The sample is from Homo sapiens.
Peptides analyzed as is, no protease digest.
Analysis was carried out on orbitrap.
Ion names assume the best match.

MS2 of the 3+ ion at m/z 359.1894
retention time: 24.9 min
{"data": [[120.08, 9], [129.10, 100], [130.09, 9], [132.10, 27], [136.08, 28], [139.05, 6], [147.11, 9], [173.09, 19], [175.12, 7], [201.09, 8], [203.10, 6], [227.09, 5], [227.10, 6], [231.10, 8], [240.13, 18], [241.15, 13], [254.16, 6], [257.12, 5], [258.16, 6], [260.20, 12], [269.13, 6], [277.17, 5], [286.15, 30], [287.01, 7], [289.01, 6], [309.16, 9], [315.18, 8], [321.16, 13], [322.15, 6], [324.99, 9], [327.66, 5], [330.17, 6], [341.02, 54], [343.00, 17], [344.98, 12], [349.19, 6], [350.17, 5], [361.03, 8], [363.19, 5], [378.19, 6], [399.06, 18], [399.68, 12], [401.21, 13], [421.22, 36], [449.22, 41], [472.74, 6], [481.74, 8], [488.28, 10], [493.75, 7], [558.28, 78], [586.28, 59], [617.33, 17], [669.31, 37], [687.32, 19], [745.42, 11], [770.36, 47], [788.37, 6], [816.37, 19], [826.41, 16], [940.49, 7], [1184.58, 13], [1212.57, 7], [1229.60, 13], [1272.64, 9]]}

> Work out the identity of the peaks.
132.10  y1
136.08  imm. Y
258.16  a2
260.20  y2
269.13  b2-NH3
286.15  b2
399.68  b6-H2O 2+
421.22  a3
449.22  b3
472.74  b7 2+
558.28  a4
586.28  b4
669.31  b5-H2O
687.32  b5
788.37  a6
816.37  b6

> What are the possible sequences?
REYHTEKL (prob. 0.99)

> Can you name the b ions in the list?
b2, b3, b4, b5, b6 and b7.

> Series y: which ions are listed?
y1 and y2.

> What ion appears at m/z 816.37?
The peak at m/z 816.37 is b6: the first 6 residues (REYHTE), charge 1+.

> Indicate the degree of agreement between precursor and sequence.
That is an error of +0.5 ppm, since the calculated m/z is 359.1892.